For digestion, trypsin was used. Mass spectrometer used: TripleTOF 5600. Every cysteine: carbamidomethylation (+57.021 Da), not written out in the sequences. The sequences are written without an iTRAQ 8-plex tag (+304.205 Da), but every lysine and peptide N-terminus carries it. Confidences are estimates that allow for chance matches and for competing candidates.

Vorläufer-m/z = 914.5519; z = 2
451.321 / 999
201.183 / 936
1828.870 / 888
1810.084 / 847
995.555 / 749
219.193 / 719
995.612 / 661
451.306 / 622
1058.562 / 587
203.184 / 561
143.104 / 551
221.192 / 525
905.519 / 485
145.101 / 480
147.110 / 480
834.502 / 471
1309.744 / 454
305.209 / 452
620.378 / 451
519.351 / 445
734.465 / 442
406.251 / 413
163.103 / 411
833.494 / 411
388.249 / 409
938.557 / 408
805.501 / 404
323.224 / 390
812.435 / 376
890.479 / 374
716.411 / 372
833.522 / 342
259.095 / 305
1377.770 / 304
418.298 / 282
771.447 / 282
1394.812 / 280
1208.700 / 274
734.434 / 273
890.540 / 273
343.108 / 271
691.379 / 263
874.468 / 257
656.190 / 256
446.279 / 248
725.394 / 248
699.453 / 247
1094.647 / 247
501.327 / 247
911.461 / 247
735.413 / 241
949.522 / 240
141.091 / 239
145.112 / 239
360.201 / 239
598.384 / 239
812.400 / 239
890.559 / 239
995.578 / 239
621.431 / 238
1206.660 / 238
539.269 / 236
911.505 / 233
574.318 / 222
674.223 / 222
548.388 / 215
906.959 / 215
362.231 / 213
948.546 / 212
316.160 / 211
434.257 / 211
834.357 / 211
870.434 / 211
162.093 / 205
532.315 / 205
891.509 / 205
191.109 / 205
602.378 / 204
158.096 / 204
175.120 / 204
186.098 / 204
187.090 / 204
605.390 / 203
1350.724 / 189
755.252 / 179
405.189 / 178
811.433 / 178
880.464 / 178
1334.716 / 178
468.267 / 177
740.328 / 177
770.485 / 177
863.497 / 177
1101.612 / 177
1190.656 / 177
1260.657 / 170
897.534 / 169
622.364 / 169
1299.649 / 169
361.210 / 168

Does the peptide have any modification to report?
No, none to report.

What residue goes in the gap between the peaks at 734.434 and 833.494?
It works out to 99.060, which fits valine (V) (residue mass 99.068).

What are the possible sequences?
TLTNVGPAATFK
ID confidence: confident, 98%

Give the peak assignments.
y1 at 451.32; b2-H2O at 501.33; b2 at 519.35; y2 at 598.38; b3-H2O at 602.38; b4-H2O at 716.41; b4 at 734.43; y4 at 770.49; b5 at 833.49; b6 at 890.54; y6 at 938.56; y7 at 995.58; y8 at 1094.65; y9 at 1208.70; y10 at 1309.74; b11 at 1377.77

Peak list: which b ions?
b2, b4, b5, b6 and b11.

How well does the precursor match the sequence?
The theoretical m/z is 914.5431, which gives an error of +9.7 ppm.

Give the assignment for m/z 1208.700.
m/z 1208.700, ion y9, the last 9 residues (NVGPAATFK), charge 1+.

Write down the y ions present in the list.
y1, y2, y4, y6, y7, y8, y9 and y10.